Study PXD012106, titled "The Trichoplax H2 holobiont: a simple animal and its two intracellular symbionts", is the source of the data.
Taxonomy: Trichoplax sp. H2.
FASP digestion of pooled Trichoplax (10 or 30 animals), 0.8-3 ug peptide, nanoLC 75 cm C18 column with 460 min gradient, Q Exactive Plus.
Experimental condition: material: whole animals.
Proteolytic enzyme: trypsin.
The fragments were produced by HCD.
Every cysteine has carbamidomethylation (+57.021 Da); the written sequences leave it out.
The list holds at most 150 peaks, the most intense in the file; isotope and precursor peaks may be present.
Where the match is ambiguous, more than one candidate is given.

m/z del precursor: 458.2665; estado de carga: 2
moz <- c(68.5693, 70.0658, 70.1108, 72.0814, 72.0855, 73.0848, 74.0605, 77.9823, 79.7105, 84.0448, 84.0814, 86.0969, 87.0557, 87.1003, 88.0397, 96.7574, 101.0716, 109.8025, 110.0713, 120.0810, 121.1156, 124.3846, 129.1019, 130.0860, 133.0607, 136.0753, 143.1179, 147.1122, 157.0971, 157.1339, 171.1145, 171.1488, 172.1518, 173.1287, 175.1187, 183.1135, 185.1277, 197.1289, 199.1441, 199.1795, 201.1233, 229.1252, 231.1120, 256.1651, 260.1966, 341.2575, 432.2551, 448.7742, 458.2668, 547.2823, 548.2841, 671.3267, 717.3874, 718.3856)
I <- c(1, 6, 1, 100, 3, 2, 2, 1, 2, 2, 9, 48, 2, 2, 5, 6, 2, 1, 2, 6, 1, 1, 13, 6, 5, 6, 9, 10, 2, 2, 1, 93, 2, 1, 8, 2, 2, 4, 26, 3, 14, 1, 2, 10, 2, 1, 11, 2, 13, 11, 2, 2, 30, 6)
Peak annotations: 175.1187: y1+ +R, 432.2551: y4+ +SVA, 547.2823: y5+ +D, 717.3874: y7+ +GI, 199.1441: b2+ +VV, 256.1651: b3+ +G, 171.1488: a2+, 458.2668: p++, 129.1019: VG-CO internal, 143.1179: GI-CO internal, 157.0971: VG internal, 171.1145: GI internal, 72.0814: imm V, 86.0969: imm L/I, 88.0397: imm D, 73.0848: imm V 13C, 87.1003: imm L/I 13C, 172.1518: a2+ 13C, 548.2841: y5+ 13C, 718.3856: y7+ 13C
Assignment: VVGIDSVAR (98%)
Precursor error: -0.1 ppm; Explained intensity: 77%; Backbone bonds with an ion: 5 of 8; Protein match: Uncharacterized protein (TRIADDRAFT_33763, B3SD55); Protein positions: 127-135; Residues the ladder does not order: S6-A8